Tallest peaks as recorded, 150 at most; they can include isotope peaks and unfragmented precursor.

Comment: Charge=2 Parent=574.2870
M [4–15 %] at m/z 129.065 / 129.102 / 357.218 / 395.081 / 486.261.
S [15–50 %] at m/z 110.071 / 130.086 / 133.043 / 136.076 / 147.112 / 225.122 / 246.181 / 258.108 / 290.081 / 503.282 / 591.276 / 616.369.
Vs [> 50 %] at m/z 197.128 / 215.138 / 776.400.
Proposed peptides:
1) ELEC(cam)IQEVK 99%
Calculated monoisotopic mass: 1146.5591 Da
Precursor error: +0.3 ppm
Intensity explained: 72%
Bonds covered: 5 of 8
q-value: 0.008
Protein: GMP synthase [glutamine-hydrolyzing] (GMPS, A0A8C0T453)
Species: Canis lupus
Order not shown by the fragments: E1-E3, Q6-E7
Peak labels: 129.102 y1-H2O, 130.086 y1-NH3, 133.043 imm(C(cam)), 147.112 y1, 215.138 a2, 225.122 b2-H2O, 246.181 y2, 258.108 internal QE, 290.081 internal EC(cam), 357.218 y3-H2O, 486.261 y4-NH3, 503.282 y4, 616.369 y5, 776.400 y6

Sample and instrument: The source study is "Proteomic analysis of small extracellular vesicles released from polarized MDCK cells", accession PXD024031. Organism(s): Canis lupus familiaris. Digest: trypsin. Mass spectrometer used: Q Exactive.